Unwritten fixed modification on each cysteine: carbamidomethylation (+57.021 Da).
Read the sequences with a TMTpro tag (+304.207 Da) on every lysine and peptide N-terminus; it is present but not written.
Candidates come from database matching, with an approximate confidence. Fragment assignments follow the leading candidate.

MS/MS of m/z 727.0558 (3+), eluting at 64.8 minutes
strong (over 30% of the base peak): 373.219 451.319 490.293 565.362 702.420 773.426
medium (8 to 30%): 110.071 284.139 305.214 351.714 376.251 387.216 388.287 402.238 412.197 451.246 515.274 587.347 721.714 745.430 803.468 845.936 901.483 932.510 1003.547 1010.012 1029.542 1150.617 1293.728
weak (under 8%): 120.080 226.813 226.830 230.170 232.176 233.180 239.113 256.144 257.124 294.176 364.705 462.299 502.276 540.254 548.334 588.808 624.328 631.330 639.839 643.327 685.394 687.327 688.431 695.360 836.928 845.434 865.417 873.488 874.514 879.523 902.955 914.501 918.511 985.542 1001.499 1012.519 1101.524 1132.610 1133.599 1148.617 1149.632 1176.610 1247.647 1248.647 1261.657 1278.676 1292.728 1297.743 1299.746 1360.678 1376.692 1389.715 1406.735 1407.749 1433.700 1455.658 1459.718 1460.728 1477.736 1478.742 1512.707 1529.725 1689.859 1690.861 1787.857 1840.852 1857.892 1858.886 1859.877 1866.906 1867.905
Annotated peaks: {"451.32": "y1 +K", "565.36": "y2 +N", "702.42": "y3 +H", "351.71": "y3++", "803.47": "y4 +T", "402.24": "y4++", "932.51": "y5 +E", "1003.55": "y6 +A", "502.28": "y6++", "1150.62": "y7 +F", "1278.68": "y8 +Q", "639.84": "y8++", "1406.74": "y9 +Q", "1689.86": "y11 +PW", "845.43": "y11++", "376.25": "b1 +A", "490.29": "b2 +N", "587.35": "b3 +P", "773.43": "b4 +W", "901.48": "b5 +Q", "1029.54": "b6 +Q", "1176.61": "b7 +F", "1247.65": "b8 +A", "1376.69": "b9 +E", "1477.74": "b10 +T", "548.33": "y2-NH3", "685.39": "y3-NH3", "914.50": "y5-H2O", "985.54": "y6-H2O", "1132.61": "y7-H2O", "1261.66": "y8-NH3", "631.33": "y8-NH3++", "1389.72": "y9-NH3", "695.36": "y9-NH3++", "836.93": "y11-NH3++", "1012.52": "b6-NH3", "1459.72": "b10-H2O", "462.30": "a2", "745.43": "a4", "873.49": "a5", "1148.62": "a7", "239.11": "TH internal", "256.14": "PW-CO internal", "257.12": "QQ internal", "284.14": "PW internal", "412.20": "PWQ internal", "540.25": "PWQQ internal", "687.33": "PWQQF internal", "110.07": "H immonium", "120.08": "F immonium", "305.21": "cleaved tag", "1248.65": "b8 13C", "1407.75": "y9 13C"}
ID: ANPWQQFAETHNK 99%
Chemical formula: C86[13C]14H149N23[15N]4O27
Calculated mass: 2178.1467 Da
Share of listed intensity explained: 71%
Bonds covered: 12 of 12
Neutral mass: 2178.146 Da
Residues the ladder does not order: none

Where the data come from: The protease used was trypsin. The peptides were measured on Orbitrap Fusion Lumos.